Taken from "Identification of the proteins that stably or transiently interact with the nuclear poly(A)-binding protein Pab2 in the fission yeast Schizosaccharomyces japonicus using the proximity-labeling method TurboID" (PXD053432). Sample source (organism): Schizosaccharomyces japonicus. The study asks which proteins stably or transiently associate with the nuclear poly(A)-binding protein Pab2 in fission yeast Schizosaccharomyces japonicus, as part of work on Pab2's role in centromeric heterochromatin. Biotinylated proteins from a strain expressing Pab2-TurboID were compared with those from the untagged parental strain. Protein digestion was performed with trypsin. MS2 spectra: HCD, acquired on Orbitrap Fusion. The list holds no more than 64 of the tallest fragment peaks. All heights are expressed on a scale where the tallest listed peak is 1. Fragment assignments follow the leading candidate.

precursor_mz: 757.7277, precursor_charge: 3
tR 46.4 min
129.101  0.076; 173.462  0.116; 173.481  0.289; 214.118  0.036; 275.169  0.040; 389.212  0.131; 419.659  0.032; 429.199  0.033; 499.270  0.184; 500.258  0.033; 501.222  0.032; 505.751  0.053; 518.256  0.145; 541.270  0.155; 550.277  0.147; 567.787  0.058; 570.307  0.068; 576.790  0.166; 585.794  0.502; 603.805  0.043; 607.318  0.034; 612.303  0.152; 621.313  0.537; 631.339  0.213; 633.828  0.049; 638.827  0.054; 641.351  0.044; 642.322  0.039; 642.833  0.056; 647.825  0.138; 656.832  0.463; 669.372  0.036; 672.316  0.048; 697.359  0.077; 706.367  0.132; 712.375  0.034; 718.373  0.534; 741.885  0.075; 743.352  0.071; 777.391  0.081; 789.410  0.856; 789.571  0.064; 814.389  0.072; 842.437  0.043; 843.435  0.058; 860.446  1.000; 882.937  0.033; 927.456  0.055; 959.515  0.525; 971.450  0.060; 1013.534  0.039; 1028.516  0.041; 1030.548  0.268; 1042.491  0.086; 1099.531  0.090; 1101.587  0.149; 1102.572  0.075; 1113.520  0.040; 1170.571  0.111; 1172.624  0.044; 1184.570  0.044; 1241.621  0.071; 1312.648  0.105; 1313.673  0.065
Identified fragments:
- 275.169: y3
- 389.212: y4
- 518.256: y5
- 631.339: y6
- 718.373: y7
- 789.410: y8
- 860.446: y9
- 959.515: y10
- 1030.548: y11
- 1101.587: y12
- 1172.624: y13
- 499.270: b4
- 697.359: b6
- 927.456: b8
- 1028.516: b9
- 1099.531: b10
- 550.277: b10++
- 1170.571: b11
- 585.794: b11++
- 1241.621: b12
- 621.313: b12++
- 1312.648: b13
- 656.832: b13++
- 706.367: b14++
- 741.885: b15++
- 777.391: b16++
- 129.101: y1-H2O
- 501.222: y5-NH3
- 842.437: y9-H2O
- 1013.534: y11-NH3
- 505.751: b9-H2O++
- 541.270: b10-H2O++
- 576.790: b11-H2O++
- 612.303: b12-H2O++
- 647.825: b13-H2O++
- 669.372: a6
- 214.118: internal-AAA
- 429.199: internal-PTET
Peptide call: KPLC(cam)PTETTAAAAVAASLENGAK
Conf.: near certain
Mods: carbamidomethylation on C4
Elemental formula: C96H163N27O34S
Theoretical neutral mass: 2270.1576 Da
Matched intensity: 82%
Protein match: Pyruvate kinase (pyk1, B6K173)
Residues: 381-403
Measured neutral mass: 2270.161 Da
Residues the ladder does not order: K1-C4, P5-T6, E7-T8, G21-K23